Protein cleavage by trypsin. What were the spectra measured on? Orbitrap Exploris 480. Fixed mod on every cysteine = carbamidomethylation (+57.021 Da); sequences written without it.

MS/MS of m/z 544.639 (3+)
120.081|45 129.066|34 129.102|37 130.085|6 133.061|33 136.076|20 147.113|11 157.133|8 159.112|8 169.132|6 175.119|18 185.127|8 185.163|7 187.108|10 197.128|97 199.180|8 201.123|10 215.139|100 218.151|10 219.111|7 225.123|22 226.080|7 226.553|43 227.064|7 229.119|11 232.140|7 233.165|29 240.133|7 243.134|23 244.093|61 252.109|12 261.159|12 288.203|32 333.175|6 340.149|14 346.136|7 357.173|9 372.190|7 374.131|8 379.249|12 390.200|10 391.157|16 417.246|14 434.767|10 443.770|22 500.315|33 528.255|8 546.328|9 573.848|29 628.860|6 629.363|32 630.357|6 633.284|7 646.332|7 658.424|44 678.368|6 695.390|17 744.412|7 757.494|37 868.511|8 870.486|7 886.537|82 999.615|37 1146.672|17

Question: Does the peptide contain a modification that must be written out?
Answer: No, none.

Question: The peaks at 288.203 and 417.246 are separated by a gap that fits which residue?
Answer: Gap of 129.043 observed, consistent with residue mass 129.043 for glutamate (E).

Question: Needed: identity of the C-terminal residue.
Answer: Arginine (R)

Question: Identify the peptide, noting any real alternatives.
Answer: EIDQFIEVIKELR
Conf.: 99%

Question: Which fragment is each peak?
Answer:
- 120.081: imm F
- 175.119: y1
- 201.123: ID-CO internal
- 215.139: a2
- 225.123: b2-H2O
- 229.119: ID internal
- 233.165: FI-CO internal
- 243.134: b2
- 244.093: DQ internal
- 261.159: FI internal
- 288.203: y2
- 340.149: b3-H2O
- 372.190: FIE-H2O internal
- 379.249: y6^2+
- 390.200: FIE internal
- 417.246: y3
- 434.767: y7-H2O^2+
- 443.770: y7^2+
- 500.315: y8^2+
- 573.848: y9^2+
- 629.363: y10-NH3^2+
- 633.284: b5
- 658.424: y5
- 695.390: y11^2+
- 757.494: y6
- 886.537: y7
- 999.615: y8

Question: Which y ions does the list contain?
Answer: y1, y2, y3, y5, y6, y7, y8, y9 and y11.

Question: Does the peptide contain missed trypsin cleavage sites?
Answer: The sequence shows 1: after K10.

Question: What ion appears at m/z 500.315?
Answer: m/z 500.315 corresponds to y8^2+, i.e. the last 8 residues (IEVIKELR), charge 2+.